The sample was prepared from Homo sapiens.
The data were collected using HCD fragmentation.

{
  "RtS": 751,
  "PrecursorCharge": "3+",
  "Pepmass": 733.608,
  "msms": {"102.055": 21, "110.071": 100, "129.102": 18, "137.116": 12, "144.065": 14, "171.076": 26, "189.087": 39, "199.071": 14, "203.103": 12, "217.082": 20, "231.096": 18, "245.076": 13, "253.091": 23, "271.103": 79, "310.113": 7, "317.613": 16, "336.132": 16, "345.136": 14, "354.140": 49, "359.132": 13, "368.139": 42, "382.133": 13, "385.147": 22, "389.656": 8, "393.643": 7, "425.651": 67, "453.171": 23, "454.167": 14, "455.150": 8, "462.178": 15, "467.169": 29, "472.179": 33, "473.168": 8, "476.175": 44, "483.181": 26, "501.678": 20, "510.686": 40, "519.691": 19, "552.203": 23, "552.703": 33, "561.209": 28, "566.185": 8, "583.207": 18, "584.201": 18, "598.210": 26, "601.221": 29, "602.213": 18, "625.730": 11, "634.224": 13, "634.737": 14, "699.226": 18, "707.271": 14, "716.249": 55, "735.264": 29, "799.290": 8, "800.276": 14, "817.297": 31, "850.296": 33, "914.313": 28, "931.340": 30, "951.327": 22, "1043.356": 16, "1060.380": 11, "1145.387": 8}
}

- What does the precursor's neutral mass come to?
  Neutral mass = 3 × (m/z − 1.00728) = 2197.802 Da.

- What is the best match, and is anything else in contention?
  DTHEDHDTSTENTDESNHD
Certainty: 99%

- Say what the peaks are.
  102.055 -> Imm-E, 110.071 -> Imm-H, 189.087 -> a2, 199.071 -> b2-H2O, 203.103 -> internal TE-CO, 217.082 -> b2, 231.096 -> internal TE, 245.076 -> internal ED, 253.091 -> y2-H2O, 271.103 -> y2, 336.132 -> b3-H2O, 354.140 -> b3, 359.132 -> b6-H2O++, 368.139 -> b6++, 382.133 -> internal HED, 385.147 -> y3, 425.651 -> b7++, 454.167 -> y4-H2O, 455.150 -> y4-NH3, 467.169 -> b8-H2O++, 472.179 -> y4, 476.175 -> b8++, 483.181 -> b4, 510.686 -> b9-H2O++, 519.691 -> b9++, 561.209 -> b10-H2O++, 583.207 -> y5-H2O, 598.210 -> b5, 601.221 -> y5, 625.730 -> b11-H2O++, 634.737 -> b11++, 699.226 -> y6-NH3, 707.271 -> a6, 716.249 -> y6, 735.264 -> b6, 799.290 -> y7-H2O, 800.276 -> y7-NH3, 817.297 -> y7, 850.296 -> b7, 914.313 -> y8-NH3, 931.340 -> y8, 1043.356 -> y9-NH3, 1060.380 -> y9

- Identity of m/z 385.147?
  The m/z 385.147 peak is y3, meaning the last 3 residues (NHD), charge 1+.

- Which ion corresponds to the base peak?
  The ion Imm-H gives the peak at m/z 110.071; it corresponds to the immonium ion of histidine.

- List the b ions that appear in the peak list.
  b2, b3, b4, b5, b6, b7, b8, b9 and b11.

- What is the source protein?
  Ran-specific GTPase-activating protein (RANBP1, P43487), residues 6 to 24.